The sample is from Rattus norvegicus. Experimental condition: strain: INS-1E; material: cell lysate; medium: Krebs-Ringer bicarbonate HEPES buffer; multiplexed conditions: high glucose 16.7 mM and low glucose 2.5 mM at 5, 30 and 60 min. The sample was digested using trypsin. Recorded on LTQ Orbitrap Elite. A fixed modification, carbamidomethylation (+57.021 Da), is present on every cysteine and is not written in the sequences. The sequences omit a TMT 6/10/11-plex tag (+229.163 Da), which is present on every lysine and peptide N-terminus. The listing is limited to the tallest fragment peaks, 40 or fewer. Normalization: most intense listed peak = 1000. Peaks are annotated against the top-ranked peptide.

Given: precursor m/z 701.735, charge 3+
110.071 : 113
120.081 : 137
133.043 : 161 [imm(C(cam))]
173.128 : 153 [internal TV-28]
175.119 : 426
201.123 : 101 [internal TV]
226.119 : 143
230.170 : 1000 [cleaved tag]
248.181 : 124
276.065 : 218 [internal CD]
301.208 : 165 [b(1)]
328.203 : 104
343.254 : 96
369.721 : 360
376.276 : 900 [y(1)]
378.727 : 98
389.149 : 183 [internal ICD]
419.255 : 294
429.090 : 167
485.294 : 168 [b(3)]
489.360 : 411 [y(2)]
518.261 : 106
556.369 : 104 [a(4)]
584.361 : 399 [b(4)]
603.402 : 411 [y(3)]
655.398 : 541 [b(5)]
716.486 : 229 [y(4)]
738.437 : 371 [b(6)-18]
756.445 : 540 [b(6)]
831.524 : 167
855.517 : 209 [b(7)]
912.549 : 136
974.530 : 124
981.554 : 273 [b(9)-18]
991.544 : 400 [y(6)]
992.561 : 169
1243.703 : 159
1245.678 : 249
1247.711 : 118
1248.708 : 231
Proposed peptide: APSVATVGSICDLNLK
How sure: almost certain
Elemental formula: C86[13C]8H161N21[15N]2O28S; Theoretical neutral mass: 2102.1811 Da; Organism: Rattus norvegicus